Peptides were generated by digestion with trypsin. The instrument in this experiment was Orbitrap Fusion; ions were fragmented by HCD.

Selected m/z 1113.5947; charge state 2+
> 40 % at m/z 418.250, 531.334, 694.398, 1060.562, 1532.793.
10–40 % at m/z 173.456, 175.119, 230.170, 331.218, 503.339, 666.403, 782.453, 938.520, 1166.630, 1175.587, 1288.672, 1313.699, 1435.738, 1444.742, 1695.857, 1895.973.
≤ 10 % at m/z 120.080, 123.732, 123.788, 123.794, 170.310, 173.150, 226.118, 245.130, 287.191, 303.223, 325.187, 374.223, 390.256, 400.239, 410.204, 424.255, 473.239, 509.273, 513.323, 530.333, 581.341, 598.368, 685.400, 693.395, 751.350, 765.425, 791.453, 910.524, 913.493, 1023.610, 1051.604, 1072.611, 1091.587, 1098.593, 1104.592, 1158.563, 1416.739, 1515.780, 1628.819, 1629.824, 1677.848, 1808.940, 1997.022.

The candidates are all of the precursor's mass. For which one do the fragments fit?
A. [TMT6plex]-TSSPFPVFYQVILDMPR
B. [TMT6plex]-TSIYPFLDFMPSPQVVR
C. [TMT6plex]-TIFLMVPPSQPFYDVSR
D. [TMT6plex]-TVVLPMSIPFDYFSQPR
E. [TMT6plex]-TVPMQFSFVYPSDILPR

[TMT6plex]-TSIYPFLDFMPSPQVVR, choice B. Match counts for b and y ions: 5 for A, 24 for B, 3 for C, 3 for D and 3 for E.

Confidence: firm
Peak annotations:
F immonium 120.080
y1 175.119
int(PQ) 226.118
intact tag 230.170
int(PF) 245.130
a1 303.223
int(PQV) 325.187
b1 331.218
a2 390.256
b2-H2O 400.239
int(PSPQ) 410.204
b2 418.250
int(PQVV) 424.255
int(PFLD) 473.239
a3 503.339
int(PSPQV) 509.273
b3-H2O 513.323
b3 531.334
y5-NH3 581.341
y5 598.368
a4 666.403
y6 685.400
b4 694.398
int(PFLDFM) 751.350
y7-NH3 765.425
y7 782.453
b5 791.453
a6 910.524
y8 913.493
b6 938.520
a7 1023.610
b7 1051.604
y9 1060.562
precursor-H2O++ 1104.592
y10-NH3 1158.563
b8 1166.630
y10 1175.587
y11 1288.672
b9 1313.699
a10 1416.739
y12 1435.738
b10 1444.742
y13-NH3 1515.780
y13 1532.793
b12 1628.819
b12 iso1 1629.824
y14-H2O 1677.848
y14 1695.857
y15 1808.940
y16 1895.973